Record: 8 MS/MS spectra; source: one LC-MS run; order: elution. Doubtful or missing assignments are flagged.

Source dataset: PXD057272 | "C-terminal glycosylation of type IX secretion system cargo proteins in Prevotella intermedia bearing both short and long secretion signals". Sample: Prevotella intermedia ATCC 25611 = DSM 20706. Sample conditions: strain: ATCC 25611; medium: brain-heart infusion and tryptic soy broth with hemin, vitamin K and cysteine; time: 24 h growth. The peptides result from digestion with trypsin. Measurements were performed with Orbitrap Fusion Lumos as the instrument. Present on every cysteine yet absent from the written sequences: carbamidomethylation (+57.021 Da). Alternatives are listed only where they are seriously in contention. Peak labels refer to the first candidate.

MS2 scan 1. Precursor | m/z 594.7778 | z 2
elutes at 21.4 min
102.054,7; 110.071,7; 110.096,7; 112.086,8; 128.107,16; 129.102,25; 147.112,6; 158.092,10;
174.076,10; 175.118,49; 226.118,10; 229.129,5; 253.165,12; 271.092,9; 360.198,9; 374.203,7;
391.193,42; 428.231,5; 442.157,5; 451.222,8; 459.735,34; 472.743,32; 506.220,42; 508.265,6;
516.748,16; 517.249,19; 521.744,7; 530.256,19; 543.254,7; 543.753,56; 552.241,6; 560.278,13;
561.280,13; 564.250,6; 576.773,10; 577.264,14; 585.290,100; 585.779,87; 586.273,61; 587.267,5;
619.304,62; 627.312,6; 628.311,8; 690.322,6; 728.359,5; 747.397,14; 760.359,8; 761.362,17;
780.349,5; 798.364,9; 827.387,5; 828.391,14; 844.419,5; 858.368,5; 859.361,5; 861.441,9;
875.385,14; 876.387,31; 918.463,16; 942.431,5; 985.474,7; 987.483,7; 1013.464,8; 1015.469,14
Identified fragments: no ion series assigned
Interpretation: unknown

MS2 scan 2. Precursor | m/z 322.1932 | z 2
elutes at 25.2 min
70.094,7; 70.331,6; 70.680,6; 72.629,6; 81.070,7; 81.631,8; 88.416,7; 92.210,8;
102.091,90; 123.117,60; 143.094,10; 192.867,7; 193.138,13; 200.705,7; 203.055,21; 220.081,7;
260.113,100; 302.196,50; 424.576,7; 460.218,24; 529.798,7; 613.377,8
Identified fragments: no ion series assigned
Interpretation: unknown

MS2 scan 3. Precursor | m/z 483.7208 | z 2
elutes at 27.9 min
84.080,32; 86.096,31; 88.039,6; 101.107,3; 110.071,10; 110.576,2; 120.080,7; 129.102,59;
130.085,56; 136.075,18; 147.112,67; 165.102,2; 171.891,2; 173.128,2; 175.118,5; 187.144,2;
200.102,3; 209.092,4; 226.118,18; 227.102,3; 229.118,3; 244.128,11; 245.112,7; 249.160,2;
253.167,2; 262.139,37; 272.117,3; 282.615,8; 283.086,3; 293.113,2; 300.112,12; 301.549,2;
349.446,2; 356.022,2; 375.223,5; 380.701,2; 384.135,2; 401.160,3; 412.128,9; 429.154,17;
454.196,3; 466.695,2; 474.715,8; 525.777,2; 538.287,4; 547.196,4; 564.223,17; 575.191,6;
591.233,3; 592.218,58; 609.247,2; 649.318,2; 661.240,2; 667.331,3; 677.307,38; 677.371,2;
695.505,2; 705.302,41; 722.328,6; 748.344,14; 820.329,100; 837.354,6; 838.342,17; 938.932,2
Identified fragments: no ion series assigned
Interpretation: unassigned

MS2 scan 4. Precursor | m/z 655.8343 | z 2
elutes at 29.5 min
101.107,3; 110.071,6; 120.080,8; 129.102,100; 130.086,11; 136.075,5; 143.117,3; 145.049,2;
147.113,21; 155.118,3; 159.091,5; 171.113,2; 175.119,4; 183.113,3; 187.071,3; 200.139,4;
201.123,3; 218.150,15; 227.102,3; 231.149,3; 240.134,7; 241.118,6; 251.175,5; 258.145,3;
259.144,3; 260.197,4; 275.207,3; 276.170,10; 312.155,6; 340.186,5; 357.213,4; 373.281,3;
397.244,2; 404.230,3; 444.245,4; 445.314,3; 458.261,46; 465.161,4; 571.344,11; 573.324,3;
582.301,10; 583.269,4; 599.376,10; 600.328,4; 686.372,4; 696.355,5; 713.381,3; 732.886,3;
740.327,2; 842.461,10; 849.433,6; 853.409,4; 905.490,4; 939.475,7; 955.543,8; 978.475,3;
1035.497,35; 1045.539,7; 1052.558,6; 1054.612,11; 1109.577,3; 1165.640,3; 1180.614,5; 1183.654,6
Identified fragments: no ion series assigned
Interpretation: no confident match
Part of the spectrum fits: KEVINEPELIK [z=2] - y1+ 147.113, b2+ 258.145, y2+ 260.197, b3+ 357.213, y3+ 373.281, y5+ 599.376, b6+ 713.381, y7+ 842.461, b8+ 939.475, y8+ 955.543, b9+ 1052.558, y9+ 1054.612, b10+ 1165.640, y10+ 1183.654

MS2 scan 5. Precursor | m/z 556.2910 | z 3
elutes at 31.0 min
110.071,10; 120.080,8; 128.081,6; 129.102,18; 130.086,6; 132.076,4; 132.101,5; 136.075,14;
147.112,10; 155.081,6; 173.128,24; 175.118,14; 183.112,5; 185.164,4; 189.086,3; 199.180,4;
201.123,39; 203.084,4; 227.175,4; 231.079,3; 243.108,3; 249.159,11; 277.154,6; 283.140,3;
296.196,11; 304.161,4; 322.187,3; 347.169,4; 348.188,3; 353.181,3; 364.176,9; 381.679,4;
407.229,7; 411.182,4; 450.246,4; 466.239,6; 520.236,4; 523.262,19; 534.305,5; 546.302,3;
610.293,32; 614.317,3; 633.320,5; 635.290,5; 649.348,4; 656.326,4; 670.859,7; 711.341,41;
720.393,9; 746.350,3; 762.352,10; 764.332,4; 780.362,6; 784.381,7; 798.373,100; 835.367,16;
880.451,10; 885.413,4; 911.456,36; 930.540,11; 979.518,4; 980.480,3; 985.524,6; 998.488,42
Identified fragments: no ion series assigned
Interpretation: unidentified
Part of the spectrum fits: ISISTSGGSFR [z=2] - y1+ 175.118, b2+ 201.123, y2+ 322.187, y4+ 466.239, y5+ 523.262, y6+ 610.293, y7+ 711.341, y8+ 798.373, y9+ 911.456, y10+ 998.488

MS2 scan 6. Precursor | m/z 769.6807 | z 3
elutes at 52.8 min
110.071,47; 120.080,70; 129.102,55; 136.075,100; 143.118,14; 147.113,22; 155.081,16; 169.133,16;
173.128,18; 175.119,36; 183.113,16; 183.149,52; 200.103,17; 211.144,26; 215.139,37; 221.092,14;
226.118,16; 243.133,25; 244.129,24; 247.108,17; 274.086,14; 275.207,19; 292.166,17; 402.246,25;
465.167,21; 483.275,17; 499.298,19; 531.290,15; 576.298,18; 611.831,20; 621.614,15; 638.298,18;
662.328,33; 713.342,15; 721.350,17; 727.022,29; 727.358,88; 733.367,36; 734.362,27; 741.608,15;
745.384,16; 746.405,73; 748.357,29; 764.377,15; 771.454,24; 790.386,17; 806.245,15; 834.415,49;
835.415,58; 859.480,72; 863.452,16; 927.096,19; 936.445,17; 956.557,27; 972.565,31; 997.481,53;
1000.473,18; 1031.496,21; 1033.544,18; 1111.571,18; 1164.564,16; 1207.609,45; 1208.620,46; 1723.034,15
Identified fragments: no ion series assigned
Interpretation: not identified

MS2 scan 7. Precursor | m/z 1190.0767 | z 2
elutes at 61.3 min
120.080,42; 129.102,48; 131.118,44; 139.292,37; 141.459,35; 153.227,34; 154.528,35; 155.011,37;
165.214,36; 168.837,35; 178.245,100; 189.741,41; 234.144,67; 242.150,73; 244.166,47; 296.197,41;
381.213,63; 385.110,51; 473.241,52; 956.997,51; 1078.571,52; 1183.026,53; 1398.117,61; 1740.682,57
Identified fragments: no ion series assigned
Interpretation: unassigned

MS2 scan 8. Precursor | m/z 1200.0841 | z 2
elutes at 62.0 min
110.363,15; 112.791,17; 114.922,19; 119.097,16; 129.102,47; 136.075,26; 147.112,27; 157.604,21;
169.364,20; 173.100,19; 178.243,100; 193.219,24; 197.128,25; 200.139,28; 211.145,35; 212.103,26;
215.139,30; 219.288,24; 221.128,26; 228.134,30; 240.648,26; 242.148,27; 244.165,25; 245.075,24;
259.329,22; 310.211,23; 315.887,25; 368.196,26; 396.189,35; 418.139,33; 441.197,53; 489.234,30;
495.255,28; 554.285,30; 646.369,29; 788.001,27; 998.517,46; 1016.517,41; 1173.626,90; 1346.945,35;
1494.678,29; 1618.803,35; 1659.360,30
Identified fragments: no ion series assigned
Interpretation: not identified